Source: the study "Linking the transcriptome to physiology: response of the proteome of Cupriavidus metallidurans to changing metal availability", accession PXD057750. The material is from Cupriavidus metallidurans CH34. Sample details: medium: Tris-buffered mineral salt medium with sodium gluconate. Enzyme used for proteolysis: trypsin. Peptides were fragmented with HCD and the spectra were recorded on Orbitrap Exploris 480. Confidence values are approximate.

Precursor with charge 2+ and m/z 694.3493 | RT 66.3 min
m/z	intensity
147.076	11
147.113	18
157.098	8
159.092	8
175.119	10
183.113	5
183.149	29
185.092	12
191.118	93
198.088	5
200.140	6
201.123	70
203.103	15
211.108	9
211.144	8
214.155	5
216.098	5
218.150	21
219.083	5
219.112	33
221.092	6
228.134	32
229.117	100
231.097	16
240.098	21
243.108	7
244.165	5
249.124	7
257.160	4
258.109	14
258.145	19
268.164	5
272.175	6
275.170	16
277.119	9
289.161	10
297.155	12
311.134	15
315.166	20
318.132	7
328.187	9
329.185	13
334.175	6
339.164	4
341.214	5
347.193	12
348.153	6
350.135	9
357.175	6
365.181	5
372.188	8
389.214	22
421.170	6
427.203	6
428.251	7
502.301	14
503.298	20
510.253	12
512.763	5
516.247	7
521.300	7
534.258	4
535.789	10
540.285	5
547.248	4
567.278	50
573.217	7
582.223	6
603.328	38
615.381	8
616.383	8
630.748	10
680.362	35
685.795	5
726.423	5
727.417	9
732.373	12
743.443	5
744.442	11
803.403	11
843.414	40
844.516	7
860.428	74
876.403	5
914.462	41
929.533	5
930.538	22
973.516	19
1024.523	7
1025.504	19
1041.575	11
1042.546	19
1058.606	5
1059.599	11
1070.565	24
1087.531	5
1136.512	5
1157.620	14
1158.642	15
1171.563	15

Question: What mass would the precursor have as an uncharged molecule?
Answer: M = (m/z − 1.00728) × 2 = 1386.684 Da.

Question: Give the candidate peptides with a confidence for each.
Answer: TESPIGAEPMLSR
Certainty: 99%

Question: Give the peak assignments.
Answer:
ion	m/z
y1	175.12
a2	203.10
b2	231.10
internal GAE-H2O	240.10
internal GAE	258.11
internal PIG	268.16
b3	318.13
b5-H2O	510.25
y10²⁺	535.79
b6-H2O	567.28
y5	603.33
y6	732.37
y7	803.40
y8-NH3	843.41
y8	860.43
y9	973.52
y10	1070.57
Likely also present: AFEQAYLGYEAK/2 at m/z 695.34, with y1 147.11, y2 218.15, b2 219.11, y3 347.19, b3 348.15, b5 547.25, y6 680.36, y8 914.46, y10 1171.56